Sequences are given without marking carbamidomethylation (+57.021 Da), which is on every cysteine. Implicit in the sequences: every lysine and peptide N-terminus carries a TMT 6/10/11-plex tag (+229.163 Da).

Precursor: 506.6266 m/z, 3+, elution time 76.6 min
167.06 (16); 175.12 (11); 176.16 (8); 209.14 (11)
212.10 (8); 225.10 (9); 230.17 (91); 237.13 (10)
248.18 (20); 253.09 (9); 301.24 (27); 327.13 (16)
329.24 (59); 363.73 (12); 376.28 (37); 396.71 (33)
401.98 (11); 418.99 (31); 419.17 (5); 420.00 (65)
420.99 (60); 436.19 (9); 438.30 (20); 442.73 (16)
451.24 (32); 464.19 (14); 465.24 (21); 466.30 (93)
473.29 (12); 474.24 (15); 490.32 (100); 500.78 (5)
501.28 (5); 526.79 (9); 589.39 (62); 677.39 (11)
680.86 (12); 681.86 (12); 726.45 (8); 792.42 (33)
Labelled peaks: {"376.28": "y1", "490.32": "y2", "589.39": "y3", "726.45": "y4", "363.73": "y4 2+", "526.79": "y7 2+", "329.24": "b1", "466.30": "b2", "677.39": "b4", "792.42": "b5", "396.71": "b5 2+", "465.24": "b6 2+", "473.29": "y2-NH3", "301.24": "a1", "438.30": "a2", "209.14": "internal-HV-CO", "212.10": "internal-PN", "225.10": "internal-DH-CO", "237.13": "internal-HV", "253.09": "internal-DH", "327.13": "internal-PND", "464.19": "internal-HPND", "230.17": "tag ion"}
Ranking:
- VHPNDHVNK: very high, 99%
PTMs: only the fixed ones; Share of listed intensity explained: 68%; Bond coverage: 7 of 8; Protein: Fumarate hydratase, mitochondrial (FH, P07954); Species: Homo sapiens; Neutral mass: 1516.858 Da; Specificity: one end was not made by the enzyme

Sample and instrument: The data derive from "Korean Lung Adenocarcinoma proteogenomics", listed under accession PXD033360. The sample was obtained from Homo sapiens. Conditions of this sample: material: lung tissue; clinical group: never-smoker lung adenocarcinoma without EGFR or ALK alteration; extract: tryptic peptides, high-pH reversed-phase fraction, global proteome; fraction: 15. Protease: trypsin. Tandem mass spectra were obtained on Q Exactive by means of HCD fragmentation.